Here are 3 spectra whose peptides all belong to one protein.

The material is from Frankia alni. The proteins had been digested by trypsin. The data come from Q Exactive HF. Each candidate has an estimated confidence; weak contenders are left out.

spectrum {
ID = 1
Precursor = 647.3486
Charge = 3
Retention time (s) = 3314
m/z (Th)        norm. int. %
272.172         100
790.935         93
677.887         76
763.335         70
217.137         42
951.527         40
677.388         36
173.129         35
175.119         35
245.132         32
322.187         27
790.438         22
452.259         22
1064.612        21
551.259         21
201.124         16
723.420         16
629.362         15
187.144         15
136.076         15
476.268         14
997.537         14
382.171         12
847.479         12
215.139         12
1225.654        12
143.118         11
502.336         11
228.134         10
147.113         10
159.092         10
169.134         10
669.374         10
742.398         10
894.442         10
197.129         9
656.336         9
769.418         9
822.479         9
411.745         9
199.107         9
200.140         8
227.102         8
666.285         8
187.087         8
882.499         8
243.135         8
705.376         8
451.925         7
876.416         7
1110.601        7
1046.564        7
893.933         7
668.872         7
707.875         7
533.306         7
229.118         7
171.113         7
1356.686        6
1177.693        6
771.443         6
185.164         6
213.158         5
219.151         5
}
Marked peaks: y(1) at 175.119; y(2) at 322.187; y(7)++ at 382.171; b(8)++ at 411.745; b(9)++ at 476.268; y(5) at 551.259; b(12)-NH3++ at 629.362; y(6) at 666.285; b(7) at 723.420; y(7) at 763.335; b(8) at 822.479; y(8) at 876.416; b(9) at 951.527; b(10) at 1064.612; b(11) at 1177.693
Top hit: VRGLEPAVELLPDGGDFR (99%)

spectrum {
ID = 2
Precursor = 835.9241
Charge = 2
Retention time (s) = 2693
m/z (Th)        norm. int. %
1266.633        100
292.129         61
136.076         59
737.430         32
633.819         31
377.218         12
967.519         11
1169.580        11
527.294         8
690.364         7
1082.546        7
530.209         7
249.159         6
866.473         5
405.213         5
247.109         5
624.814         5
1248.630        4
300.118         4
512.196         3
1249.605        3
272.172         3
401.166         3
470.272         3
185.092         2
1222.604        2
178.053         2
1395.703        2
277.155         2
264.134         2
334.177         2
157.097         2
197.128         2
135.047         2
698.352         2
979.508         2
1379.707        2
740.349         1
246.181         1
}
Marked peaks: Y immonium at 136.076; internal PS-CO at 157.097; internal PS at 185.092; internal YL-CO at 249.159; a(3) at 264.134; y(2) at 272.172; internal YL at 277.155; b(3) at 292.129; internal PSD at 300.118; internal GYL at 334.177; a(4) at 377.218; internal PSDT at 401.166; b(4) at 405.213; y(4) at 470.272; y(5) at 527.294; internal PSDTE at 530.209; y(12)-H2O++ at 624.814; y(12)++ at 633.819; y(13)++ at 690.364; y(7) at 737.430; y(8) at 866.473; y(9) at 967.519; y(10) at 1082.546; y(11) at 1169.580; y(12)-H2O at 1248.630; y(12)-NH3 at 1249.605; y(12) at 1266.633; y(13) at 1379.707
Top hit: AGYLPSDTEPLGPTPR (99%)

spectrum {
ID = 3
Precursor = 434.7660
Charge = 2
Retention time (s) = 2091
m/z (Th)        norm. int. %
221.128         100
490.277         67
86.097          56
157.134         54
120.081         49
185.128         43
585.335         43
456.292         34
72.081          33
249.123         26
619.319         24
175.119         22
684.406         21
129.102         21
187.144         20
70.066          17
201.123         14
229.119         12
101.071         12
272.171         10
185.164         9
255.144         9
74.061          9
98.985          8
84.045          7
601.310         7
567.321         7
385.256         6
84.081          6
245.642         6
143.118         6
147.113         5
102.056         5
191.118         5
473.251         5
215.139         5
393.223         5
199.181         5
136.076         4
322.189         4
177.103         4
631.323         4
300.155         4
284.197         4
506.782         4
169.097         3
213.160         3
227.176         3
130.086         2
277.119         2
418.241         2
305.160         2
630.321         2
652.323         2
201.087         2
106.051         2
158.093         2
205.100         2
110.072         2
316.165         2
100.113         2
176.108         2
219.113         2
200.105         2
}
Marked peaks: P immonium at 70.066; V immonium at 72.081; E-H2O immonium at 84.045; L/I immonium at 86.097; E immonium at 102.056; a(2) at 157.134; y(1)-NH3 at 158.093; y(1) at 175.119; b(2) at 185.128; internal LV-CO at 185.164; internal EA at 201.087; internal VE-CO at 201.123; internal LV at 213.160; internal VE at 229.119; y(2)-NH3 at 255.144; y(2) at 272.171; b(3) at 284.197; internal VEA at 300.155; y(3) at 385.256; y(4) at 456.292; y(5)-H2O at 567.321; y(5) at 585.335; y(6) at 684.406
Top hit: ALVEAIPR (99%)

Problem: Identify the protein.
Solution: Nitroreductase domain-containing protein (FRAAL1586, Q0RQD4).

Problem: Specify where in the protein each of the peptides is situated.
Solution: VRGLEPAVELLPDGGDFR (63-80), ALVEAIPR (101-108), AGYLPSDTEPLGPTPR (293-308).

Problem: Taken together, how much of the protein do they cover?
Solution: Coverage by residue: 42 of 324 (13%).